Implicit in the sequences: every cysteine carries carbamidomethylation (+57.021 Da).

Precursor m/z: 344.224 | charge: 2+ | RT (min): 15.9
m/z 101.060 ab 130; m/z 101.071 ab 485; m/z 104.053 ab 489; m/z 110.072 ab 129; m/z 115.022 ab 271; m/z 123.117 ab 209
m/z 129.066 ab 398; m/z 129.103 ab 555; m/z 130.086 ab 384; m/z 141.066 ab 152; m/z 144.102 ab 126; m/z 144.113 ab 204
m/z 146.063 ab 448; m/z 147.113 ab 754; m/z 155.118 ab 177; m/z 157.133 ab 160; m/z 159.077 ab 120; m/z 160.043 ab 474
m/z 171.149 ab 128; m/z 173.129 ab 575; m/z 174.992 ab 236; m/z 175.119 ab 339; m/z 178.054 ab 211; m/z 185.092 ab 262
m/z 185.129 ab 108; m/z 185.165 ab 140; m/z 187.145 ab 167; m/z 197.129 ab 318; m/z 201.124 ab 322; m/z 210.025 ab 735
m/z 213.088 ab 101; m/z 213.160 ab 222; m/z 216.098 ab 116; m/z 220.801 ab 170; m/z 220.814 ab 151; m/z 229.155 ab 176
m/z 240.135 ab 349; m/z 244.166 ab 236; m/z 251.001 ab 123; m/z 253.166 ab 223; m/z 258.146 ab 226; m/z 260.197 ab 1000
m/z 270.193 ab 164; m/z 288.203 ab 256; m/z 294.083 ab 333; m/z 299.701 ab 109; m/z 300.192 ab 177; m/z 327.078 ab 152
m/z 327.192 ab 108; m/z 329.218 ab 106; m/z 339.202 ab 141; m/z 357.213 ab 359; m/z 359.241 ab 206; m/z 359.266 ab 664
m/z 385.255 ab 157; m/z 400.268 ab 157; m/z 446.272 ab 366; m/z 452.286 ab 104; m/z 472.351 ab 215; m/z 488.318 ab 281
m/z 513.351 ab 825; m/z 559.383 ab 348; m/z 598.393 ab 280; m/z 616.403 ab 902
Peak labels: 147.113 is y1+ +K; 260.197 is y2+ +L; 359.266 is y3+ +V; 472.351 is y4+ +I; 559.383 is y5+ +S; 616.403 is y6+ +G; 129.066 is b2+ +AG; 216.098 is b3+ +S; 129.103 is y1-H2O+; 130.086 is y1-NH3+; 598.393 is y6-H2O+; 299.701 is y6-H2O++; 300.192 is y6-NH3++; 101.071 is a2+; 240.135 is int(GSI-H2O); 258.146 is int(GSI); 357.213 is int(GSIV)
Match: AGSIVLK, 0.99
PTMs: none
Chemical formula: C31H58N8O9
Calculated monoisotopic mass: 686.4327 Da
Share of listed intensity explained: 39%
Backbone bonds with an ion: 6 of 6
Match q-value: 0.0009
Protein: Actin-related protein 2/3 complex subunit 5 (ARPC5, O15511)
Protein positions: 75-81
Taxon: Homo sapiens
Neutral mass: 686.433 Da
Order not fixed by the main ion series: none

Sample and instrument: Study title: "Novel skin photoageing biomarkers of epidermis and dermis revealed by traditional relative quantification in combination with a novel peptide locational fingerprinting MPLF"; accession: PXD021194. Organism of origin: Homo sapiens. enzyme=trypsin. Tandem mass spectra were obtained on Q Exactive.